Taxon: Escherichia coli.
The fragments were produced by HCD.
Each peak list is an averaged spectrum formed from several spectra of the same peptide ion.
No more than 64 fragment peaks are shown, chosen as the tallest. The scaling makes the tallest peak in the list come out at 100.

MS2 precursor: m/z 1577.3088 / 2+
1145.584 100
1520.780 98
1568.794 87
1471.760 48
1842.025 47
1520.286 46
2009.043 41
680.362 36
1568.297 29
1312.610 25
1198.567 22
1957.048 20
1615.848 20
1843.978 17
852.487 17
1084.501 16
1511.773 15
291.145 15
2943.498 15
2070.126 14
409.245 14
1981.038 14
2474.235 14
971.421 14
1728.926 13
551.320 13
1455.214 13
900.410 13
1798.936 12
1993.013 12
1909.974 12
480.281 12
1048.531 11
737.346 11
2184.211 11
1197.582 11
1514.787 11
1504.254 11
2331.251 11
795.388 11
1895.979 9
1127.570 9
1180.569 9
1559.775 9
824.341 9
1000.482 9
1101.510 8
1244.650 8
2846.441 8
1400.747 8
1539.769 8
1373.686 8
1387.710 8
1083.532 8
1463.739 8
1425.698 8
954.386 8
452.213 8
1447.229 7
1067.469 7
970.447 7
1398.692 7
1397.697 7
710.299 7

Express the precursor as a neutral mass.
3152.603 Da = 2 × (m/z − 1.00728).

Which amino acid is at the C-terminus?
Lysine, K.

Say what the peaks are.
* 409.245 = y3 +YVK
* 480.281 = y4 +A
* 551.320 = y5 +A
* 680.362 = y6 +E
* 795.388 = y7 +D
* 1048.531 = y10 +PGV
* 1145.584 = y11 +P
* 1244.650 = y12 +V
* 1400.747 = y13 +R
* 1514.787 = y14 +N
* 1615.848 = y15 +T
* 1728.926 = y16 +L
* 1842.025 = y17 +L
* 1957.048 = y18 +D
* 2070.126 = y19 +L
* 1387.710 = y25++
* 1471.760 = y27++ +PA
* 1520.286 = y28++ +P
* 824.341 = b8
* 971.421 = b9 +F
* 1084.501 = b10 +L
* 1197.582 = b11 +L
* 1312.610 = b12 +D
* 1425.698 = b13 +L
* 1909.974 = b17
* 2009.043 = b18 +V
* 2474.235 = b23
* 1504.254 = b28++
* 1127.570 = y11-H2O
* 1511.773 = y28-NH3++
* 291.145 = b3-H2O
* 954.386 = b9-NH3
* 1067.469 = b10-NH3
* 1180.569 = b11-NH3
* 1520.780 = b14-H2O
* 1397.697 = a13
* 1981.038 = a18
* 1568.297 = parent-H2O++
* 1568.794 = parent-NH3++
* 452.213 = internal PPAGE
* 1398.692 = a13 13C

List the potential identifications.
NPPAGEEEFLLDLLTNRVPPGVDEAAYVK (99%)